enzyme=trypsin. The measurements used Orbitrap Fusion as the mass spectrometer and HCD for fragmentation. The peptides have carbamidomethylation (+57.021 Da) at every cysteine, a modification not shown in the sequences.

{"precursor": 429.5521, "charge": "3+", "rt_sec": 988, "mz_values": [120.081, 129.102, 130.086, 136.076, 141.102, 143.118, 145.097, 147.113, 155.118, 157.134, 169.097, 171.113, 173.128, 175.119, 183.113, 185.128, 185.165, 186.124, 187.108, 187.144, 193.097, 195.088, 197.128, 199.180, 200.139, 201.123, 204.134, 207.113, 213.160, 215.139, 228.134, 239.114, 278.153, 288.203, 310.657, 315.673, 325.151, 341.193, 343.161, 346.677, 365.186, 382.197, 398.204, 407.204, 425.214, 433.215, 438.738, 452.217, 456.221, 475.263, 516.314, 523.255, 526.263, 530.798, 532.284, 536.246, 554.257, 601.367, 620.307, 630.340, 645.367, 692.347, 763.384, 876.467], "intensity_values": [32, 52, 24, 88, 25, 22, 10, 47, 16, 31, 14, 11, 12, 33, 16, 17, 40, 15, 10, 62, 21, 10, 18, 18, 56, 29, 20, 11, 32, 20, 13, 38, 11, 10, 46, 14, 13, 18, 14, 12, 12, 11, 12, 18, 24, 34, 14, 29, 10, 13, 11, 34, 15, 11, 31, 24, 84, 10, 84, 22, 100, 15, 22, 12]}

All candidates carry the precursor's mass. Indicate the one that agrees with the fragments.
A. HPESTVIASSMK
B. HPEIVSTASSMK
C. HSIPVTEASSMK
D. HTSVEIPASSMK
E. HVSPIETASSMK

Choice D (HTSVEIPASSMK).

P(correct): 99%
Assigned peaks: {"y1": 147.113, "y2": 278.153, "y3": 365.186, "y4": 452.217, "y5": 523.255, "y6": 620.307, "y6++": 310.657, "b2": 239.114, "b4": 425.214, "b5": 554.257, "y1-H2O": 129.102, "y1-NH3": 130.086, "b4-H2O": 407.204, "b5-H2O": 536.246, "a5": 526.263, "internal PASS": 343.161}
Likely interfering peptide: NIAIIAHVDHGK, 3+, precursor 429.91. Ions: y2 204.134, b2 228.134, y3 341.193, y4 456.221, y6 692.347, y7 763.384, y8 876.467